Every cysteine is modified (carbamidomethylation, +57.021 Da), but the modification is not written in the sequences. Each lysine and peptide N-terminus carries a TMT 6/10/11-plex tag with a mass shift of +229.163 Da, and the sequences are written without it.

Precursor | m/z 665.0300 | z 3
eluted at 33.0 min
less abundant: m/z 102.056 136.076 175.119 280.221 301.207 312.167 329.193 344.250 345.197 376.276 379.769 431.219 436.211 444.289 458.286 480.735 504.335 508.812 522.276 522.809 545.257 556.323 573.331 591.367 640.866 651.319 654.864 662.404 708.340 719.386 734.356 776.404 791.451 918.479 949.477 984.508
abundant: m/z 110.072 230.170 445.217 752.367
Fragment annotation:
m/z 175.12: y1 +R
m/z 329.19: y3 +PG
m/z 556.32: y5 +NI
m/z 949.48: y8 +TYE
m/z 458.29: b4++
m/z 522.81: b5++ +E
m/z 573.33: b6++ +T
m/z 654.86: b7++ +Y
m/z 719.39: b8++ +E
m/z 776.40: b9++ +N
m/z 312.17: y3-NH3
m/z 102.06: imm E
m/z 136.08: imm Y
m/z 230.17: whole tag
Best hit: KQAEETYENIPGR
Confidence: confident, 99%
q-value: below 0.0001
From protein: Importin-5 (Ipo5, Q8BKC5)
Location: 27-39
Measured neutral mass: 1992.068 Da
Probably mixed in: YEETHAELEASQK [z=3] - y1 376.28, y2 504.34, b2 522.28, y3 591.37, b3 651.32, y4 662.40, b4 752.37, y5 791.45

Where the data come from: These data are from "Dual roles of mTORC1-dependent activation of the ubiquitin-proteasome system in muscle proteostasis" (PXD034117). The sample material stems from Mus musculus. Sample conditions: material: skeletal muscle. Digested with trypsin. Measured on Q Exactive HF.